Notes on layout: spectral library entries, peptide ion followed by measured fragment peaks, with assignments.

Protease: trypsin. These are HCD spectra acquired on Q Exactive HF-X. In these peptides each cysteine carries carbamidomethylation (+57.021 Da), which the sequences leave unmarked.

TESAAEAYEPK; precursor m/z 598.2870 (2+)
102.057, int 63 "immonium E"
110.073, int 99
129.104, int 249 "y1-H2O"
131.083, int 60 "internal SA-CO"
136.064, int 73
136.077, int 61 "immonium Y"
138.057, int 164
140.073, int 141
147.115, int 80 "y1"
155.120, int 68
159.079, int 94 "internal SA"
166.063, int 67
168.069, int 143
173.095, int 55
175.122, int 106
185.095, int 122
186.127, int 84
187.148, int 49
203.106, int 1000 "a2"
215.142, int 63
223.158, int 67
226.159, int 71 "y2-H2O"
230.118, int 199 "internal SAA"
231.101, int 675 "b2"
244.169, int 458 "y2"
246.186, int 53
251.154, int 184
271.143, int 71
272.128, int 59 "internal AAE"
300.121, int 135 "b3-H2O"
300.931, int 134
301.190, int 155
302.139, int 58
318.135, int 111 "b3"
341.150, int 58
342.219, int 47
353.224, int 69
355.201, int 121 "y3-H2O"
366.183, int 125
371.161, int 92 "b4-H2O"
371.235, int 71
373.217, int 65 "y3"
485.316, int 133
499.328, int 55
536.279, int 107 "y4"
541.298, int 141
554.747, int 191
570.404, int 178
580.388, int 104
607.318, int 168 "y5"
704.374, int 50
714.399, int 77
715.400, int 142
716.404, int 156
722.312, int 89
736.361, int 164 "y6"
807.401, int 246 "y7"
828.490, int 48
863.430, int 96
878.431, int 151 "y8"
943.517, int 77
944.513, int 180
947.477, int 57
965.472, int 688 "y9"
Est. probability: 0.99

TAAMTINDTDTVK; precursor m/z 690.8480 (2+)
101.073, int 251
104.055, int 125 "immonium M"
129.104, int 245 "y1-H2O"
133.045, int 209
136.078, int 408
143.120, int 155
145.099, int 362 "a2"
147.115, int 241 "y1"
167.084, int 150
173.095, int 555 "b2"
175.092, int 153
184.111, int 146
187.147, int 239
201.126, int 139
215.142, int 572
230.117, int 181
232.116, int 156
242.099, int 125
243.082, int 111
244.133, int 611 "b3"
257.164, int 151
258.146, int 207
260.111, int 158
275.176, int 420
314.212, int 294
318.150, int 123
329.187, int 105
349.188, int 134
371.143, int 286
376.224, int 925
377.227, int 1000
397.251, int 120
398.254, int 186
415.262, int 148
416.265, int 220
433.290, int 100
458.281, int 103
462.273, int 224
475.293, int 337
476.297, int 666
526.316, int 193
544.334, int 128
563.318, int 92 "y5"
577.307, int 98
646.412, int 142
664.336, int 495
672.430, int 350
673.417, int 126
678.343, int 93 "y6"
681.337, int 591
777.422, int 347
792.384, int 387 "y7"
793.377, int 128
888.436, int 145 "y8-NH3"
888.919, int 91
894.397, int 127
905.476, int 387 "y8"
992.514, int 352
1006.520, int 485 "y9"
1064.501, int 336
1120.575, int 223
1137.565, int 195 "y10"
1148.597, int 129
1208.604, int 161 "y11"
Est. probability: 0.99